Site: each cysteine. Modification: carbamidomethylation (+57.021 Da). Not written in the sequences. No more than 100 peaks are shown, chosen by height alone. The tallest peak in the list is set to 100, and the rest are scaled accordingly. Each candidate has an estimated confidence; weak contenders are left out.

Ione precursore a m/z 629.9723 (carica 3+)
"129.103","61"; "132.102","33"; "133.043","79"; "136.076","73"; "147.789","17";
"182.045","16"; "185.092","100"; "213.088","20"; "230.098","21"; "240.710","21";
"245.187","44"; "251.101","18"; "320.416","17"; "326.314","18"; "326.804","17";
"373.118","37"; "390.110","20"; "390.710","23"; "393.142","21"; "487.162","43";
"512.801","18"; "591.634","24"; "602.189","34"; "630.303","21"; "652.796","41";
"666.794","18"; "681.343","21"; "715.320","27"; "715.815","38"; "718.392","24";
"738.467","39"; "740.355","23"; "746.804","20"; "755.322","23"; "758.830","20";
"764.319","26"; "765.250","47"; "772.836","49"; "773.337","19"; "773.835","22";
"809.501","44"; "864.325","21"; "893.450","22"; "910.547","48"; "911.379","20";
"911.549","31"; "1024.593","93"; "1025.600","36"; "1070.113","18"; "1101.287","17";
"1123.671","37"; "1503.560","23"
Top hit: DPCNDYVNTATRHVLL
Match confidence: 90%
Alternative assignments: PDCNDYVNTATRHVLL, probability 5%
Formula: C80H126N24O27S
Matched intensity: 64%
Bonds covered: 13 of 15
Measured neutral mass: 1886.895 Da
Cleavage: one end was not made by the enzyme
Stretches of unproven order: T11-H13
Assigned peaks (first sequence):
132.102  y1
133.043  immonium C(cam)
136.076  immonium Y
185.092  a2
213.088  b2
245.187  y2
373.118  b3
390.110  int(CND)
393.142  int(NDY)
487.162  b4
512.801  y9(2+)
591.634  y15(3+)
602.189  b5
738.467  y6
764.319  b13-NH3(2+)
765.250  b6
772.836  b13(2+)
773.337  b13(2+) M+1
773.835  b13(2+) M+2
809.501  y7
864.325  b7
910.547  y8
911.549  y8 M+1
1024.593  y9
1025.600  y9 M+1
1123.671  y10

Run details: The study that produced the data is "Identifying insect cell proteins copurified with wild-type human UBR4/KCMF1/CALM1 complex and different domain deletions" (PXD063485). Derived from Trichoplusia ni. Sample details: strain: High Five cells; material: purified recombinant human UBR4/KCMF1/CALM1 complex with copurified insect proteins; extract: HisTrap affinity and size-exclusion purification. The peptides result from digestion with Asp-N. The instrument was Orbitrap Exploris 480, and the fragmentation method was HCD.